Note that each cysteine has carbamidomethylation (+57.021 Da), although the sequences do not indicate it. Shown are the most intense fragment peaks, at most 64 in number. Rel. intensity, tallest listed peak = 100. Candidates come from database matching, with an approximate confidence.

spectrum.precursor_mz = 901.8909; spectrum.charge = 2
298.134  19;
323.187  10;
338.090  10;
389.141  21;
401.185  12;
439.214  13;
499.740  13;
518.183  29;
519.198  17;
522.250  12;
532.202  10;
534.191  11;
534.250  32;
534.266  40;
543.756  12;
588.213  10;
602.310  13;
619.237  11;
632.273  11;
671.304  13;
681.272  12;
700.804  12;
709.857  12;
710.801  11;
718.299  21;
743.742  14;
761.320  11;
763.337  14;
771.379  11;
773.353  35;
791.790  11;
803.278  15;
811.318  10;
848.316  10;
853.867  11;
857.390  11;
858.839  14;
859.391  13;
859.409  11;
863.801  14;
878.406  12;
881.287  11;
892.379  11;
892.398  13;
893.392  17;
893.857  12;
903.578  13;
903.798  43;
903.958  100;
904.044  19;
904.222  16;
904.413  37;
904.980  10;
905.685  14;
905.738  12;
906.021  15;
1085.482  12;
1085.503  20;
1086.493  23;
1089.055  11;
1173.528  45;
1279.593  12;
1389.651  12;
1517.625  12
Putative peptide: VCEELSPESTHPDFR
Confidence: very likely
PTMs: only the fixed ones | Theoretical neutral mass: 1801.7941 Da | Error: -14.9 ppm | Intensity explained: 17% | Precursor neutral mass: 1801.767 Da
Explained peaks:
298.134  19 <?>;
323.187  10 <?>;
338.090  10 <?>;
389.141  21 <?>;
401.185  12 <?>;
439.214  13 <?>;
499.740  13 <?>;
518.183  29 <b4>;
519.198  17 <?>;
522.250  12 <?>;
532.202  10 <?>;
534.191  11 <?>;
534.250  32 <y9-18(2+)>;
534.266  40 <y4>;
543.756  12 <?>;
588.213  10 <?>;
602.310  13 <?>;
619.237  11 <?>;
632.273  11 <?>;
671.304  13 <?>;
681.272  12 <?>;
700.804  12 <?>;
709.857  12 <?>;
710.801  11 <?>;
718.299  21 <b6>;
743.742  14 <?>;
761.320  11 <?>;
763.337  14 <y13-18(2+)>;
771.379  11 <?>;
773.353  35 <?>;
791.790  11 <?>;
803.278  15 <?>;
811.318  10 <?>;
848.316  10 <?>;
853.867  11 <?>;
857.390  11 <?>;
858.839  14 <?>;
859.391  13 <?>;
859.409  11 <y7>;
863.801  14 <?>;
878.406  12 <?>;
881.287  11 <?>;
892.379  11 <?>;
892.398  13 <?>;
893.392  17 <parent-17(2+)>;
893.857  12 <?>;
903.578  13 <?>;
903.798  43 <?>;
903.958  100 <?>;
904.044  19 <?>;
904.222  16 <?>;
904.413  37 <?>;
904.980  10 <?>;
905.685  14 <?>;
905.738  12 <?>;
906.021  15 <?>;
1085.482  12 <?>;
1085.503  20 <y9>;
1086.493  23 <?>;
1089.055  11 <?>;
1173.528  45 <?>;
1279.593  12 <?>;
1389.651  12 <?>;
1517.625  12 <?>

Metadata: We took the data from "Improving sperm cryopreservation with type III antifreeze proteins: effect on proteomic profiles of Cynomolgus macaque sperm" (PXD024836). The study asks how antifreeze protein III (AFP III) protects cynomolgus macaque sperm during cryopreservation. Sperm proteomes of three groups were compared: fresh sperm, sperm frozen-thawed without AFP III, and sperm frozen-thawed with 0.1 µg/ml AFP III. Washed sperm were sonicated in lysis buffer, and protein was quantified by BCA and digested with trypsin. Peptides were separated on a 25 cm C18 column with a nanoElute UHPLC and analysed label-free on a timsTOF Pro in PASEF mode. Recorded for this sample: organism: Macaca fascicularis; material: sperm. Digestion: trypsin. Spectra were acquired on timsTOF Pro.